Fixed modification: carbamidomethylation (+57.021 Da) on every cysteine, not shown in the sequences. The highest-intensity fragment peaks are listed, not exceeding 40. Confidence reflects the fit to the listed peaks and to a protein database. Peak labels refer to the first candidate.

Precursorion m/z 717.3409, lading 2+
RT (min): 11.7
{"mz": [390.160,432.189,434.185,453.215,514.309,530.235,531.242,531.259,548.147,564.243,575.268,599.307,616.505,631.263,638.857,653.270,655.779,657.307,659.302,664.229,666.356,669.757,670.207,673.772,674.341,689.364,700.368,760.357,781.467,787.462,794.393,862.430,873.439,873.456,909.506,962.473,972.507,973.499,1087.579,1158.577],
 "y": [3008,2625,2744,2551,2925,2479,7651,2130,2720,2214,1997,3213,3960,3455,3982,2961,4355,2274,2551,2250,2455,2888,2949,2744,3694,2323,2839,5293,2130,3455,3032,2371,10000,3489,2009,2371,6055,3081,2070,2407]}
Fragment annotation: 531.259 (y5) | 659.302 (y6) | 760.357 (y7) | 873.439 (y8) | 972.507 (y9) | 1158.577 (y10) | 674.341 (b6) | 599.307 (y11-H2O²⁺)
Peptide: SMGWVLTQSPDGR
ID confidence: high, 99%
Formula: C61H96N18O20S
Monoisotopic mass: 1432.6769 Da
Precursor error: -6.7 ppm
Share of listed intensity explained: 27%
Backbone bonds with an ion: 6 of 12
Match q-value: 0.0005
Protein: glycerol kinase (Gykl1, Q8C635)
Taxon: Mus musculus
Observed mass: 1432.667 Da
Order not fixed by the main ion series: S1-G3, S9-R13

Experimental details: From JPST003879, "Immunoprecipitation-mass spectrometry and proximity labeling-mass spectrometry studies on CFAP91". The sample was obtained from Mus musculus. Recorded for this sample: method: nanoLC-MS/MS, timsTOF Pro. Proteins were proteolysed with trypsin.